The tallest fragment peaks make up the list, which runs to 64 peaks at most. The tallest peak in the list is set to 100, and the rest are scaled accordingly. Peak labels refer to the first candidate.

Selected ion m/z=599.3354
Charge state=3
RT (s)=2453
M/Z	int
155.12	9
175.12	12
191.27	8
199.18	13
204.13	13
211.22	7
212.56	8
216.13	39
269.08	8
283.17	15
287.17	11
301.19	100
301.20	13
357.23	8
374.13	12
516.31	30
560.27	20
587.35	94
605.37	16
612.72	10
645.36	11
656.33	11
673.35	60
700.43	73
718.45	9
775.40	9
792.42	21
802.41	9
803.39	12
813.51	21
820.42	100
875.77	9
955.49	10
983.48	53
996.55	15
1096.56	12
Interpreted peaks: 301.19 = y3, 820.42 = b6, 587.35 = y6, 700.43 = y7, 673.35 = b5, 983.48 = b7, 216.13 = SK internal, 516.31 = y5, 792.42 = a6, 813.51 = y8, 560.27 = b4, 283.17 = y3-H2O, 204.13 = y2, 1096.56 = b8, 803.39 = b6-NH3, 656.33 = b5-NH3, 287.17 = ASK internal, 645.36 = a5, 955.49 = a7, 155.12 = b1, 802.41 = b6-H2O
Top candidate: [Delta:H(2)C(2)]-KEFELFYLLASKPGK
Estimated probability: 90%
Other candidates: none
Modified residues: an acetaldehyde adduct on the N-terminus
Calculated monoisotopic mass: 1794.9920 Da
Mass error: -4.2 ppm
Matched intensity: 82%
Bonds covered: 10 of 14
Protein: Phosphate regulon transcriptional regulatory protein PhoB (Fjoh_0544, A5FMJ1)
Position in protein: 162-176
Protein's organism: Flavobacterium johnsoniae

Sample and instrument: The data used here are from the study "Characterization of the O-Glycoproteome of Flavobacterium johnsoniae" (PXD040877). Species sampled: Flavobacterium johnsoniae UW101. Recorded for this sample: strain: UW101; material: soluble fraction; extract: SDS-PAGE gel bands, trypsin digest. Enzyme used for proteolysis: trypsin. Acquired on Orbitrap Fusion Lumos.